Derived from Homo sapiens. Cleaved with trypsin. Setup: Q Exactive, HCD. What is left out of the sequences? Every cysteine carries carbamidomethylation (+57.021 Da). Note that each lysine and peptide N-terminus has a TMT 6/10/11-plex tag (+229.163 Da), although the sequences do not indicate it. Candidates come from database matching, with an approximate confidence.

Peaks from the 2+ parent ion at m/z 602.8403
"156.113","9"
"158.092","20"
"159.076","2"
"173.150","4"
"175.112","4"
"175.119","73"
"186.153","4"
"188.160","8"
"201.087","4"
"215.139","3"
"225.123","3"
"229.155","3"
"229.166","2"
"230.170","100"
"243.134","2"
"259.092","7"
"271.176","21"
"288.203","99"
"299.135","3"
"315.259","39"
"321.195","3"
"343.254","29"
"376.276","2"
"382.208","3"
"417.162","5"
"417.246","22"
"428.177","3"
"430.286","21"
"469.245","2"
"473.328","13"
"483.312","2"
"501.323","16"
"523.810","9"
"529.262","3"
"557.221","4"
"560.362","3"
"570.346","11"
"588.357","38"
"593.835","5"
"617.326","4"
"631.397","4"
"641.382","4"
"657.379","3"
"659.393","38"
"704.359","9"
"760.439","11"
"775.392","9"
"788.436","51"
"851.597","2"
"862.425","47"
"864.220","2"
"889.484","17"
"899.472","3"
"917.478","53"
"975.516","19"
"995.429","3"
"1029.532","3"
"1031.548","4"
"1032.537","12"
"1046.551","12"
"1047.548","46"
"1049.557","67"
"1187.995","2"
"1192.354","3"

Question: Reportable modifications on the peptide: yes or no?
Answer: No modification to report.

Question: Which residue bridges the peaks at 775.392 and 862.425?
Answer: They sit 87.033 apart, and that matches serine (S) (residue mass 87.032).

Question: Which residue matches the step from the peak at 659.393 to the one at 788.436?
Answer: The residue mass of glutamate (E) is 129.043, which matches the gap of 129.043.

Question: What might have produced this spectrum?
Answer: {"ISASAEELR": "near certain"}

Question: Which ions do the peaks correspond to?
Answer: y_1-NH3 158.092, internal SA 159.076, y_1 175.119, internal AE 201.087, internal EL-CO 215.139, internal EL-H2O 225.123, tag ion 230.170, internal EL 243.134, internal EE 259.092, y_2-NH3 271.176, y_2 288.203, a_1 315.259, b_1 343.254, internal SAEE 417.162, y_3 417.246, b_2 430.286, a_3 473.328, b_3-H2O 483.312, b_3 501.323, y_4-NH3 529.262, a_4 560.362, b_4-H2O 570.346, b_4 588.357, p-H2O 2+ 593.835, y_5 617.326, a_5 631.397, b_5-H2O 641.382, b_5 659.393, y_6 704.359, a_6 760.439, y_7 775.392, b_6 788.436, y_8 862.425, a_7 889.484, b_7-H2O 899.472, b_7 917.478

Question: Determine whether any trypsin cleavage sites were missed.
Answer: None present.

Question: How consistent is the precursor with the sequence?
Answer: Theoretical m/z 602.8404; mass error -0.1 ppm.

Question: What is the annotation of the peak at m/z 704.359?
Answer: The ion y_6 accounts for m/z 704.359: the last 6 residues (SAEELR), charge 1+.

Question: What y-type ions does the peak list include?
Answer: y1, y2, y3, y5, y6, y7 and y8.